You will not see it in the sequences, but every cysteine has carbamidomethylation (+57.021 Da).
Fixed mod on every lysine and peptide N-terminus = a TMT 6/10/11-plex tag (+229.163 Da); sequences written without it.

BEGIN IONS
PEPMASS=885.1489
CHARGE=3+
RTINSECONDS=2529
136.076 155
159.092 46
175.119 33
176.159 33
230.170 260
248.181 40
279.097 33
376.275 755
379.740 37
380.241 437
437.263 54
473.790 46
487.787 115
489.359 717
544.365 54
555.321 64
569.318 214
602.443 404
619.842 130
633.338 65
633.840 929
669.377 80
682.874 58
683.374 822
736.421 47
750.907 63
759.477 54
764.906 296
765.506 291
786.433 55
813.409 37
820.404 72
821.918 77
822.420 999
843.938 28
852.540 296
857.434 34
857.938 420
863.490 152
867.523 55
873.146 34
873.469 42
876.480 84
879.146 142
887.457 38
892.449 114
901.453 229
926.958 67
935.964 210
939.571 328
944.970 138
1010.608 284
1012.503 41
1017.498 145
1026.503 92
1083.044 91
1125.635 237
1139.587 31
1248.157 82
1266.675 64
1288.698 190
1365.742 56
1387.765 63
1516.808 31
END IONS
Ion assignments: y1 +K at 376.275, y2 +L at 489.359, y3 +I at 602.443, y4 +Y at 765.506, y5 +S at 852.540, y6 +S at 939.571, y7 +A at 1010.608, y8 +D at 1125.635, y9 +Y at 1288.698, y10 +V at 1387.765, y11 +E at 1516.808, b3 +GKD at 759.477, b3²⁺ at 380.241, b4²⁺ +N at 437.263, b5²⁺ +T at 487.787, b6²⁺ +Y at 569.318, b7 +E at 1266.675, b7²⁺ at 633.840, b8 +V at 1365.742, b8²⁺ at 683.374, b9²⁺ +Y at 764.906, b10²⁺ +D at 822.420, b11²⁺ +A at 857.938, b12²⁺ +S at 901.453, b13²⁺ +S at 944.970, b14²⁺ +Y at 1026.503, b15²⁺ +I at 1083.044, b16²⁺ +L at 1139.587, b10-H2O²⁺ at 813.409, b12-H2O²⁺ at 892.449, b13-H2O²⁺ at 935.964, b14-H2O²⁺ at 1017.498, p-H2O³⁺ at 879.146, int(YD) at 279.097, immonium Y at 136.076, intact tag at 230.170
Peptide call: GKDNTYEVYDASSYILK (very strong)
Explained intensity: 85%
Cleavages seen: 14 of 16
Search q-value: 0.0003

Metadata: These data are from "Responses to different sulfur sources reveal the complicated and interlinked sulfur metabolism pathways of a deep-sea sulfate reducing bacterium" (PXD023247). The sample was taken from Oceanidesulfovibrio marinus. Experimental condition: run type: fraction series; strain: CS1; material: cells. Enzymatic digestion was performed using trypsin. The peptide ions were fragmented by HCD; the mass spectrometer was Q Exactive Plus.